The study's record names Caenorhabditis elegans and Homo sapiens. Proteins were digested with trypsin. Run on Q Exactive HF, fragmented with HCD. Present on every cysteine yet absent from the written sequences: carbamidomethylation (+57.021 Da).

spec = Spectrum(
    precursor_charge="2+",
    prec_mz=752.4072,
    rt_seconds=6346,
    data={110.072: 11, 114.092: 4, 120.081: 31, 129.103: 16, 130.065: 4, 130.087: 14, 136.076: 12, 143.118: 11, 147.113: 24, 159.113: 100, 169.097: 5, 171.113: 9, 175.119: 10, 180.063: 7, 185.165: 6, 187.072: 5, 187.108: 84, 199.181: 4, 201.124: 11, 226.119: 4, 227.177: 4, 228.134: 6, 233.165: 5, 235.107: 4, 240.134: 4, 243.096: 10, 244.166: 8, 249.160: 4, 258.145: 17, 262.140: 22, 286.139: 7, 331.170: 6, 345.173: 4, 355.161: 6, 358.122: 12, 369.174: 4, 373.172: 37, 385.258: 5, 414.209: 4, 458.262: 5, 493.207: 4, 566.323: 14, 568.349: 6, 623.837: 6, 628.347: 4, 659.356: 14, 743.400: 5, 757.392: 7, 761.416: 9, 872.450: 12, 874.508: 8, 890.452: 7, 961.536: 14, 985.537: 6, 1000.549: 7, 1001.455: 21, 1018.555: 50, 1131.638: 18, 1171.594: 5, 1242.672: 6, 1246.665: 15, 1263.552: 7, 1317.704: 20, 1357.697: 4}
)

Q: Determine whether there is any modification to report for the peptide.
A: No modifications to list.

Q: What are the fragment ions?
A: 147.113 y1; 262.140 y2; 761.416 y6; 874.508 y7; 961.536 y8; 1018.555 y9; 1131.638 y10; 566.323 y10²⁺; 1246.665 y11; 623.837 y11²⁺; 1317.704 y12; 659.356 y12²⁺; 187.108 b2; 258.145 b3; 373.172 b4; 743.400 b8; 1000.549 b10; 1242.672 b12; 1357.697 b13; 129.103 y1-H2O; 130.087 y1-NH3; 169.097 b2-H2O; 240.134 b3-H2O; 355.161 b4-H2O; 159.113 a2; 143.118 int. VA-CO; 171.113 int. VA; 187.072 int. AD; 201.124 int. SL; 286.139 int. VAD

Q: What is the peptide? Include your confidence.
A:
#1 SVADLGSLTRLEDK [confident, 99%]

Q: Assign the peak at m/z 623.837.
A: Peak at m/z 623.837, assigned y11²⁺: the last 11 residues (DLGSLTRLEDK), charge 2+.